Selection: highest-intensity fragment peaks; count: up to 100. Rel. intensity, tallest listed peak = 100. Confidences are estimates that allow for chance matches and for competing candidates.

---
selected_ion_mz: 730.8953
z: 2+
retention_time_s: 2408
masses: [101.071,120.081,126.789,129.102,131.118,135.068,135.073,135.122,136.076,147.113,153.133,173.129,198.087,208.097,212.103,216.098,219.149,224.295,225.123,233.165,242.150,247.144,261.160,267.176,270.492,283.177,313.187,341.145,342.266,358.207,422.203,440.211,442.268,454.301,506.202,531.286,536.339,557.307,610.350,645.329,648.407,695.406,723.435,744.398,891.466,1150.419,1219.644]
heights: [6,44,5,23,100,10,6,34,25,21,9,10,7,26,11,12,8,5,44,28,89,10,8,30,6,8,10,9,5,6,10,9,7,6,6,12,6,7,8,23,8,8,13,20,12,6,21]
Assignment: LQAGTVFVNTYNK[Label:13C(6)]
Reliability: near certain, 99%
PTMs: a heavy SILAC label on K13 | Cleavages seen: 8 of 12 | Source protein: Cytosolic 10-formyltetrahydrofolate dehydrogenase (Aldh1l1, Q8R0Y6) | Residues: 853-865 | Neutral mass: 1459.776 Da | Order taken from the database: L1-Q2, G4-V6, T10-Y11
Ions assigned:
- y1, 153.133
- y2, 267.176
- y4, 531.286
- y5, 645.329
- y6, 744.398
- y7, 891.466
- y11, 1219.644
- b2, 242.150
- b3, 313.187
- y1-H2O, 135.122
- b2-NH3, 225.123
- int. NT-H2O, 198.087
- int. NT, 216.098
- int. VF-CO, 219.149
- int. VF, 247.144
- Imm-Q, 101.071
- Imm-F, 120.081
- Imm-Y, 136.076

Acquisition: Source species: Mus musculus. Digestion was done with trypsin. Tandem mass spectra were obtained by HCD.